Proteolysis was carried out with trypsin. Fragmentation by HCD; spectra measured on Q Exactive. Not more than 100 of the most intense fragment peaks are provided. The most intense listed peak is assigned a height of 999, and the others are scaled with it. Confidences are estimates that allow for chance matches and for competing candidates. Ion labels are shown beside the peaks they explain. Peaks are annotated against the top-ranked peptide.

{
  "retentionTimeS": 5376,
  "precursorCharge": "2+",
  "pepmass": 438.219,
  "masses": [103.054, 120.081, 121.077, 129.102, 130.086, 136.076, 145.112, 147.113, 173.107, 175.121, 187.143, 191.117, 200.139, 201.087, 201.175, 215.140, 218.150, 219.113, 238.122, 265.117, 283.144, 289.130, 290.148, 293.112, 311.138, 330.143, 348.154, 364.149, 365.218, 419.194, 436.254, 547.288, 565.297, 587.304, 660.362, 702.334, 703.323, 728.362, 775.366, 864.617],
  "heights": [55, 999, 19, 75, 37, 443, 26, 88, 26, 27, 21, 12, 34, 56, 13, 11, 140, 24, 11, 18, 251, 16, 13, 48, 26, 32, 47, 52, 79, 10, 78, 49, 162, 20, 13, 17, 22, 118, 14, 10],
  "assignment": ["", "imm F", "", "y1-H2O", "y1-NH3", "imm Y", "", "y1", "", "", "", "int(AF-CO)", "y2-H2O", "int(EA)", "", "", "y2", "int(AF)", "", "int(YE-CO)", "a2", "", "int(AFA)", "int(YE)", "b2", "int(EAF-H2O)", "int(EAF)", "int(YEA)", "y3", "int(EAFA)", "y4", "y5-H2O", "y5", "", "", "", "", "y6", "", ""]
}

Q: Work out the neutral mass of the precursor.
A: A neutral mass of 874.423 Da follows from (m/z − 1.00728) × 2.

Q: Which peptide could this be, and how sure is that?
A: FYEAFAK (confidence 0.99)

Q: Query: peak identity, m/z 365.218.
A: m/z 365.218, ion y3, the last 3 residues (FAK), charge 1+.

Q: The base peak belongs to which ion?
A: You are looking at imm F at m/z 120.081, which corresponds to the immonium ion of phenylalanine.